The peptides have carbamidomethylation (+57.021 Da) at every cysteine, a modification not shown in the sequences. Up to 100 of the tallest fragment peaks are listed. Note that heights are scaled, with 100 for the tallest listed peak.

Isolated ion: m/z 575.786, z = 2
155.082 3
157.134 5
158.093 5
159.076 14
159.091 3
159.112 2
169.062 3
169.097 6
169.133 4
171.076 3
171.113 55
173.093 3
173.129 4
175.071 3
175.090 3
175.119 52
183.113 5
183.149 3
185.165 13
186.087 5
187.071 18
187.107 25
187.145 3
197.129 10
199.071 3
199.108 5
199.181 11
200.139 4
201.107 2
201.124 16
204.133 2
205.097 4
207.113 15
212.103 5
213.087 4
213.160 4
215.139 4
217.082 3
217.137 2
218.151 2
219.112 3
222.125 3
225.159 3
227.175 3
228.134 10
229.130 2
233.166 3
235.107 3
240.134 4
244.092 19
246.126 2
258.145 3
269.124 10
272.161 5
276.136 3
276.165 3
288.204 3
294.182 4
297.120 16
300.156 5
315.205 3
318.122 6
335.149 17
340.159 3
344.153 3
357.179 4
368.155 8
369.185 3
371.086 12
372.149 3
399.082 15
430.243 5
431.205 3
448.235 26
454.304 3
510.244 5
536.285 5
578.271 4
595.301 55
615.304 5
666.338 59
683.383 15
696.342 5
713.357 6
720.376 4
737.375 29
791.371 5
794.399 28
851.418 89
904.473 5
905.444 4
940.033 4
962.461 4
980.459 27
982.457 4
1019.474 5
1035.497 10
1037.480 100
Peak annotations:
ion	m/z
y10	1037.480
y8	851.418
y5	666.338
b2	171.113
y4	595.301
y1	175.119
y6	737.375
y7	794.399
y9	980.459
y3	448.235
internal GEG	244.092
internal GE	187.071
y2	335.149
internal GE-CO	159.076
y2-NH3	318.122
internal GGA	186.087
b3	300.156
y1-NH3	158.093
a3	272.161
y10-H2O++	510.244
y10-H2O	1019.474
b4	357.179
y4-NH3	578.271
y3-NH3	431.205
internal AF	219.112
internal GE-H2O	169.062
Candidates, best first: {"IGEGGAAFLCR": "99%"}
Modifications: only the fixed ones; Elemental formula: C49H79N15O15S; Calculated monoisotopic mass: 1149.5601 Da; Bonds covered: 10 of 10; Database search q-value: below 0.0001; Taxon: Ruegeria pomeroyi; Precursor neutral mass: 1149.557 Da; Order not shown by the fragments: none

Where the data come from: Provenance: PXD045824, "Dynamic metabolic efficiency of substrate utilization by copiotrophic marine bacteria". The study covers Alteromonas macleodii and Ruegeria pomeroyi DSS-3. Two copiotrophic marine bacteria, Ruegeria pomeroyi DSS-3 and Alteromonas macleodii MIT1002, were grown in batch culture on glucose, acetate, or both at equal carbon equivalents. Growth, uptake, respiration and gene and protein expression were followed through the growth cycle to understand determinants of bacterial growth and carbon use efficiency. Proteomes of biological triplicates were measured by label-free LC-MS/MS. Sample details: strain: DSS-3; material: cells; medium: acetate. The protease used was trypsin. The mass spectrometer was Orbitrap Fusion.